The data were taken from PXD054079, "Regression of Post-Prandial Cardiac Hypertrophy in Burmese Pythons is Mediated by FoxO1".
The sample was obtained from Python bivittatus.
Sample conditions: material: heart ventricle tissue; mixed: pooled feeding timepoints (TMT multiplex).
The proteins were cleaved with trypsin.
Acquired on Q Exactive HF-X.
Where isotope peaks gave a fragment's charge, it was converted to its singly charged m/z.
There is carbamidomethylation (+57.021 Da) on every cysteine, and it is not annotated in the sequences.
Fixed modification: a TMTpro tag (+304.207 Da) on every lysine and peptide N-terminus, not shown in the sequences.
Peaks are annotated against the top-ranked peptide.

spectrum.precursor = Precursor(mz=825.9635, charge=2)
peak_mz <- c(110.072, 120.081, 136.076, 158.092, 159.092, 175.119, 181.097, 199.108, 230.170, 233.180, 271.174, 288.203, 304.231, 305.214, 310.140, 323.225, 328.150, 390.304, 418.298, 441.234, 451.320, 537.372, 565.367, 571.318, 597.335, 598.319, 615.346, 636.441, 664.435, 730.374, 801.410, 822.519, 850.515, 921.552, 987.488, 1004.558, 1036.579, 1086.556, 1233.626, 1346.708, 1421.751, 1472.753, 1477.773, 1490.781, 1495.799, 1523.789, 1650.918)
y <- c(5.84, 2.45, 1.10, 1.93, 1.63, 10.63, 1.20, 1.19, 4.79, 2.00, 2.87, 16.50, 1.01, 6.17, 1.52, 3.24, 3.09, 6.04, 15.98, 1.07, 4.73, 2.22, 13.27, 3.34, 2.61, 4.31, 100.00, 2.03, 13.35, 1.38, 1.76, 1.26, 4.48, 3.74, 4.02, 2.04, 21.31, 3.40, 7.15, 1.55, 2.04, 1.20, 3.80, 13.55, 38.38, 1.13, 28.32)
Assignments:
y1 +R: 175.12
y2 +I: 288.20
y5 +PTE: 615.35
y6 +D: 730.37
y7 +A: 801.41
y8 +W: 987.49
y9 +V: 1086.56
y10 +F: 1233.63
b1 +L: 418.30
b2 +F: 565.37
b3 +V: 664.44
b4 +W: 850.52
b5 +A: 921.55
b6 +D: 1036.58
y1-NH3: 158.09
y2-NH3: 271.17
y5-H2O: 597.34
y5-NH3: 598.32
a1: 390.30
a2: 537.37
a3: 636.44
a4: 822.52
p: 1650.92
internal PT-H2O: 181.10
internal PT: 199.11
internal PTE-H2O: 310.14
internal PTE: 328.15
internal PTEI: 441.23
immonium F: 120.08
immonium W: 159.09
intact tag: 305.21
ID: LFVWADPTEIR
Assignment confidence: high
Mods: only the fixed ones | Molecular formula: C72[13C]7H120N16[15N]2O20 | Theoretical neutral mass: 1649.9102 Da | Matched intensity: 76% | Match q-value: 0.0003 | Species: Python bivittatus | Precursor neutral mass: 1649.912 Da